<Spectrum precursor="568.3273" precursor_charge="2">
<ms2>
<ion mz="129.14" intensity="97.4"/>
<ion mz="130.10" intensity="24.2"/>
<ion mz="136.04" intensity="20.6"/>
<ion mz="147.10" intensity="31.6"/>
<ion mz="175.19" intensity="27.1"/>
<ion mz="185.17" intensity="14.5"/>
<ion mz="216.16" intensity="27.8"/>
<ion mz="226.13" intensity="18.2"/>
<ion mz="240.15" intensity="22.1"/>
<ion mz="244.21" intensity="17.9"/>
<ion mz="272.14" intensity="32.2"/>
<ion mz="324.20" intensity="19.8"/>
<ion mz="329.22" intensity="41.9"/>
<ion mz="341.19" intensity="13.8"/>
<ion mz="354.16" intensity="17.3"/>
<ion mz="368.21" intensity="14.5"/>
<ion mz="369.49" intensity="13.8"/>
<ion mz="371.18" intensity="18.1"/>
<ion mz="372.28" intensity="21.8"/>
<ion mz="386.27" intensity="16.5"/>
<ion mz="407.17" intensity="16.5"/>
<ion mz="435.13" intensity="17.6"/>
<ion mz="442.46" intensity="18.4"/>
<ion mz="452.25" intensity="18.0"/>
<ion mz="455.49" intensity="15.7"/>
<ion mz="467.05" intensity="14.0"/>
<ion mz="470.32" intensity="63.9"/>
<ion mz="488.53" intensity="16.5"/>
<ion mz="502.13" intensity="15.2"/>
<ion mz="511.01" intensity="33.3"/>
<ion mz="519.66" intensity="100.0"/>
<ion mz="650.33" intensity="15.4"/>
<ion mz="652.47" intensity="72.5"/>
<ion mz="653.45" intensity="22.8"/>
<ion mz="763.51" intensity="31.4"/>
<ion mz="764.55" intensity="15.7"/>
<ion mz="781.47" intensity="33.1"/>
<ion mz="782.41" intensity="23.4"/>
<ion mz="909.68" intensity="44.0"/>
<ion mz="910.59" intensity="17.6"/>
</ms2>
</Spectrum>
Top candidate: KKEPLILS(+79.97)K
Confidence: 65%
Not ruled out: KKEPLIIS(+79.97)K, probability 35%
These differ only by I and L, which have the same mass.
Identified fragments for the first candidate:
- 129.14: y(1)-H2O
- 147.10: y(1)
- 216.16: y(2)-H3PO4
- 240.15: b(2)-NH3
- 329.22: y(3)-H3PO4
- 368.21: b(3)-H2O
- 386.27: b(3)
- 442.46: y(4)-H3PO4
- 519.66: prec-H3PO4(2+)
- 652.47: y(6)-H3PO4
- 781.47: y(7)-H3PO4
- 909.68: y(8)-H3PO4
- 910.59: y(8)-H3PO4 iso1

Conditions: Sample species: Mus musculus. Acquisition was done on Orbitrap Fusion Lumos. Fragment tolerance: 0.5 m/z.